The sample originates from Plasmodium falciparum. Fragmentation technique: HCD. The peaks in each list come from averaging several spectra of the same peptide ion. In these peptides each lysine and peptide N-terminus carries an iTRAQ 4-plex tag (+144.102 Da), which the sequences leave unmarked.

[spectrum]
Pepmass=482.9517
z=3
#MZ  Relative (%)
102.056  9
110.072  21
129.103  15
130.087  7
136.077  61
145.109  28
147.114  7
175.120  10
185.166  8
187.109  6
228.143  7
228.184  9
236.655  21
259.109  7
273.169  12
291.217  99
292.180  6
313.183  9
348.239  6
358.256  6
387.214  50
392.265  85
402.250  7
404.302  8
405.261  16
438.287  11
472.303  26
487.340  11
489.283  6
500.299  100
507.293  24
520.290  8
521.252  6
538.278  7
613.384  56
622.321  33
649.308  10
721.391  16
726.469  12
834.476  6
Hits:
1) QNIIIVDDTK	confident, 99%
PTMs: only the fixed ones; Matched intensity: 65%; Order not shown by the fragments: none
Fragment annotation: b3 500.30 | y1 291.22 | y2 392.27 | b4 613.38 | b2 387.21 | y4 622.32 | tag ion 145.11 | a3 472.30 | y3 507.29 | y5 721.39 | b1 273.17 | b5 726.47 | y3-18 489.28 | y6 834.48